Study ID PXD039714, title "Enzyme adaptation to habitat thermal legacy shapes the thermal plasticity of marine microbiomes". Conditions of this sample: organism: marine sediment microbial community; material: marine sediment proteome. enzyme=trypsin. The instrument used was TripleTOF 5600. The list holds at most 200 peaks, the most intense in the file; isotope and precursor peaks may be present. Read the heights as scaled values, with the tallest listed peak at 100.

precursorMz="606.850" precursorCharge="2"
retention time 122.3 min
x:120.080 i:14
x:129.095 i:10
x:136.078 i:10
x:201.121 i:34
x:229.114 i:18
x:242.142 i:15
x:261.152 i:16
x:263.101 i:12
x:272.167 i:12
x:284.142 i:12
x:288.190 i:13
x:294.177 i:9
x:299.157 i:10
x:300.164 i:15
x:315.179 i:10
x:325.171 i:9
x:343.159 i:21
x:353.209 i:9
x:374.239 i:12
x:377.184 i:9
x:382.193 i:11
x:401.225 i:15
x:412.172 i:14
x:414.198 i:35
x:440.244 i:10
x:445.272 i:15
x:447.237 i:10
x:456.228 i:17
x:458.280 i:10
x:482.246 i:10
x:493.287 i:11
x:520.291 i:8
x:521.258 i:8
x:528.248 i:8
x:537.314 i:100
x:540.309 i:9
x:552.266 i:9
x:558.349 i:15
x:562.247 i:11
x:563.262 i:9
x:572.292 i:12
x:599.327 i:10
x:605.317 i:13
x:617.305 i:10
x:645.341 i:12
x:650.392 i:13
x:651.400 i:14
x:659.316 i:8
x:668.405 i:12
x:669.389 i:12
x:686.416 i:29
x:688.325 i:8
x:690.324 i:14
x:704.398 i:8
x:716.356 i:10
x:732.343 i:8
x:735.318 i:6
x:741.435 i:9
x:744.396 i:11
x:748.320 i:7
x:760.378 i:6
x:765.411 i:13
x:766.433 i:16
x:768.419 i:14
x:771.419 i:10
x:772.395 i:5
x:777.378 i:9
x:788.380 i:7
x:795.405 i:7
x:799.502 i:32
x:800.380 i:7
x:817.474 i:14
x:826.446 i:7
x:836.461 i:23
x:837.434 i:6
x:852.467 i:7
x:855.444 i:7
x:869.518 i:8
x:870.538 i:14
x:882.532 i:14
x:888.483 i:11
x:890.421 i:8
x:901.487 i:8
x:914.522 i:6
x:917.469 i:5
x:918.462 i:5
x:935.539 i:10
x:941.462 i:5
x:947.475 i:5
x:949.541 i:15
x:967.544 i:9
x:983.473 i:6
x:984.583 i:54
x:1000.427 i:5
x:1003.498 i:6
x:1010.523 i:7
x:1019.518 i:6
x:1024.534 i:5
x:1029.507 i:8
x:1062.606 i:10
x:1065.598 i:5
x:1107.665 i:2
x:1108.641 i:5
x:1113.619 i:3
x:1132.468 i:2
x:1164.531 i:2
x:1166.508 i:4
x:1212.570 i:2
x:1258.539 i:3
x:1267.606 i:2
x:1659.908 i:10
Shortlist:
  DINAIQLALNK [firm, 99%]
Molecular formula: C53H93N15O17
Calculated mass: 1211.6874 Da
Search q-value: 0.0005
Measured neutral mass: 1211.685 Da
Residues whose order the peaks leave open: D1-I2, N10-K11
Annotation: 201.121 [a2+], 229.114 [b2+], 261.152 [y2+], 343.159 [b3+], 374.239 [y3+], 414.198 [b4+], 445.272 [y4+], 558.349 [y5+], 669.389 [y6-NH3+], 686.416 [y6+], 768.419 [b7+], 799.502 [y7+], 870.538 [y8+], 967.544 [y9-NH3+], 984.583 [y9+]
Further peaks fit a co-eluting peptide: FDLADIPPAPR (2+), giving 263.101 [b2+], 537.314 [y5+], 562.247 [b5+], 650.392 [y6+], 836.461 [y8+], 949.541 [y9+]